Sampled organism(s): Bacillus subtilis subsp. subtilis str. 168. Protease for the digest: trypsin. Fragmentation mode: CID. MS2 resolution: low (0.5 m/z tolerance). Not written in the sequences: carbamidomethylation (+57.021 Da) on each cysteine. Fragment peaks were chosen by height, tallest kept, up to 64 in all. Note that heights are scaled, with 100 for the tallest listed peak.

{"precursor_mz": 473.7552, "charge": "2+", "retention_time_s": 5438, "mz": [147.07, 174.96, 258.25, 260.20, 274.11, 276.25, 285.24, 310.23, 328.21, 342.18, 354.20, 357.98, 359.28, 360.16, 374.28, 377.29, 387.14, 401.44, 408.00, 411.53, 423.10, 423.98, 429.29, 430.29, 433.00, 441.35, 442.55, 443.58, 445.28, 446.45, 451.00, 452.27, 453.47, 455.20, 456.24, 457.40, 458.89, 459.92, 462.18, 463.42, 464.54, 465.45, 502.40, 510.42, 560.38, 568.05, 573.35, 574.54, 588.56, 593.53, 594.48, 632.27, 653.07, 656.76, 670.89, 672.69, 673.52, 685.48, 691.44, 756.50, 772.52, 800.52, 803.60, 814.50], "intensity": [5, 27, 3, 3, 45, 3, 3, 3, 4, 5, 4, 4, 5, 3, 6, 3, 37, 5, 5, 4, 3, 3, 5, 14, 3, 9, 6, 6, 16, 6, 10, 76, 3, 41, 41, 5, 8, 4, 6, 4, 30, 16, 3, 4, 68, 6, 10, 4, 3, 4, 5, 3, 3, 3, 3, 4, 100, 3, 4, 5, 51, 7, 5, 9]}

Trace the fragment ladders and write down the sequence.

The precursor m/z of 473.7552 at charge 2+ translates to a neutral mass of 945.496 Da.

y ladder as read from the C-terminus, with water plus a proton (19.018) as the base:
y2 260.20: +241.18 = maybe K/Q + L/I; order not shown
y3 374.28: +114.08 = N
y4 445.28: +71.00 = A
y5 560.38: +115.10 = D
y6 673.52: +113.14 = L/I
y7 772.52: +99.00 = V
Taking the last y ion from MH+ leaves 173.98 = perhaps S + S

The b-ion series, read from the N-terminus, with a start of 1.007 (one proton):
b(n) 174.96: +173.95 = perhaps S + S
b(n) 274.11: +99.15 = V
b(n) 387.14: +113.03 = L/I
b(n) 502.40: +115.26 = D
b(n) 573.35: +70.95 = A
b(n) 800.52: +227.17 = maybe A + R, or K/Q + V, or L/I + N; order not shown
Mass difference, last b ion to MH+ minus H2O: 127.97 = K/Q

b 800.52 plus y 260.20 differs from the neutral mass plus two protons by 113.21 = L/I

Combined: {173.95}VLDANL(K/Q). These steps give only the mass of each gap. I and L are not distinguished.

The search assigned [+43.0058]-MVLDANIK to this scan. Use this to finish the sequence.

[+43.0058]-M weighs 174.046, for the gap of 173.95.
The peptide's calculated mass is 945.495 Da.

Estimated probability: 85%
Peaks accounted for:
174.96  b(1)
260.20  y(2)
274.11  b(2)
359.28  a(3)
374.28  y(3)
387.14  b(3)
445.28  y(4)
446.45  y(4) iso1
464.54  p-H2O^2
502.40  b(4)
560.38  y(5)
573.35  b(5)
574.54  b(5) iso1
673.52  y(6)
772.52  y(7)
800.52  b(7)